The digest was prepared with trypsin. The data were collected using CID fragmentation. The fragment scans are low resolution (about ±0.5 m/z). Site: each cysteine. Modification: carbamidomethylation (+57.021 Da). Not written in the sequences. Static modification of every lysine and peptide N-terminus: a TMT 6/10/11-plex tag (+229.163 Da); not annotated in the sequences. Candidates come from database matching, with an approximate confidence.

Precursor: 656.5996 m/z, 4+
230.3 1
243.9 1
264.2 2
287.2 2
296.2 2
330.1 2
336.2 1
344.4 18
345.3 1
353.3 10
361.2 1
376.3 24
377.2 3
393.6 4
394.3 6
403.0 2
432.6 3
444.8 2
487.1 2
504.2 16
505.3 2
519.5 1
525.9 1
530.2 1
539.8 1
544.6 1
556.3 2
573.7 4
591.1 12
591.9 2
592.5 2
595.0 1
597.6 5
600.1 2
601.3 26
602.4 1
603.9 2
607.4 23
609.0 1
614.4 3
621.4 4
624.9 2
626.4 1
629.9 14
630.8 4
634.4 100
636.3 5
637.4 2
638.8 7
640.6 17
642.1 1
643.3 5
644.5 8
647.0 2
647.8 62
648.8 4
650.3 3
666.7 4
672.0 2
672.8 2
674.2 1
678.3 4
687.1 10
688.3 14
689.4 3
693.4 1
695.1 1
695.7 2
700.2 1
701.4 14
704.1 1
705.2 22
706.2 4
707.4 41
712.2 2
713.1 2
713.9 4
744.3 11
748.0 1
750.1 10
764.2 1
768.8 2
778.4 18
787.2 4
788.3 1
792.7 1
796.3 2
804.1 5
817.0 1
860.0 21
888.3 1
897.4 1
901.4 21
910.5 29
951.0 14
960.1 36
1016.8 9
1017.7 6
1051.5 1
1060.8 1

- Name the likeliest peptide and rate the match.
  GAYSVGPLHSDLEYTVNSQK - 99%

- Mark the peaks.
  [(287.2, "b1"), (353.3, "y4^2+"), (376.3, "y1"), (377.2, "y1 isotope"), (504.2, "y2"), (505.3, "y2 isotope"), (591.1, "y3 or b10-H2O^2+"), (688.3, "y4-NH3"), (689.4, "y4-NH3 isotope"), (705.2, "y4"), (706.2, "y4 isotope"), (707.4, "b5"), (778.4, "b13^2+"), (860.0, "b14^2+"), (901.4, "b15-H2O^2+"), (910.5, "b15^2+"), (951.0, "b16-H2O^2+"), (960.1, "b16^2+"), (1016.8, "b17^2+")]

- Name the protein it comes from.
  BOS complex subunit NOMO1 (Nomo1, Q6GQT9), residues 828 to 847.

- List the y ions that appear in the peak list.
  y1, y2 and y4.

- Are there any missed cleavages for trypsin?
  Zero.